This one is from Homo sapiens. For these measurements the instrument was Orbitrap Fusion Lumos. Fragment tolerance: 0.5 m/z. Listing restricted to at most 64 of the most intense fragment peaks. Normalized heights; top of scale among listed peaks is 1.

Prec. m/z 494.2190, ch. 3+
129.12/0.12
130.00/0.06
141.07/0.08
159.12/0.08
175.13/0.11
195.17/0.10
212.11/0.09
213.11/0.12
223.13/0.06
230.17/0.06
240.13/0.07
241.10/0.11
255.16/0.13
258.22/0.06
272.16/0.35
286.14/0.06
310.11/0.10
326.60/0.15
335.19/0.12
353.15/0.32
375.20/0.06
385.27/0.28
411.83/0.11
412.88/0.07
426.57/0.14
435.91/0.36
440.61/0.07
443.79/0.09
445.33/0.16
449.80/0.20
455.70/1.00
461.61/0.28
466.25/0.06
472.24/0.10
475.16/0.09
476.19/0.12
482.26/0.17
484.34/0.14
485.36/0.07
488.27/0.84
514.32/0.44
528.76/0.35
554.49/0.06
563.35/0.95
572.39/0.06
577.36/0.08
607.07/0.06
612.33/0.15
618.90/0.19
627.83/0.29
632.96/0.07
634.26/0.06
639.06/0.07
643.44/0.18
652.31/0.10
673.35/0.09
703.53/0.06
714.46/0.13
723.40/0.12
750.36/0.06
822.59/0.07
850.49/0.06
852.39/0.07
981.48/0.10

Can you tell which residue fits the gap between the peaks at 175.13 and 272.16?
The match is proline (P): gap 97.03, residue mass 97.05.

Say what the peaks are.
y1: 175.13
y2: 272.16
y3: 385.27
y4: 514.32
y5: 643.44
y6: 714.46
y7^2+: 435.91
y9^2+: 528.76
y9^3+: 353.15
y10^2+: 612.33
b2: 258.22
b3^2+: 213.11
y2-NH3: 255.16
y10-H3PO4^2+: 563.35
y11-H3PO4^2+: 627.83
b2-H2O: 240.13
b2-NH3: 241.10
b6-NH3: 750.36
b6-H3PO4^2+: 335.19
b8-H2O^2+: 475.16
a2: 230.17
b8^2+ or y8-H2O^2+: 484.34
precursor-H3PO4^3+: 461.61
precursor-H2O^3+: 488.27

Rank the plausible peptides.
QES(ph)ADRAEELPR
Confidence: high

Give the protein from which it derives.
Spectrin beta chain, non-erythrocytic 4 (SPTBN4, Q9H254), residues 2234 to 2245.

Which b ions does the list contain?
b2 and b3.

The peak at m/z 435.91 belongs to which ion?
You are looking at y7^2+ at m/z 435.91, which corresponds to the last 7 residues (RAEELPR), charge 2+.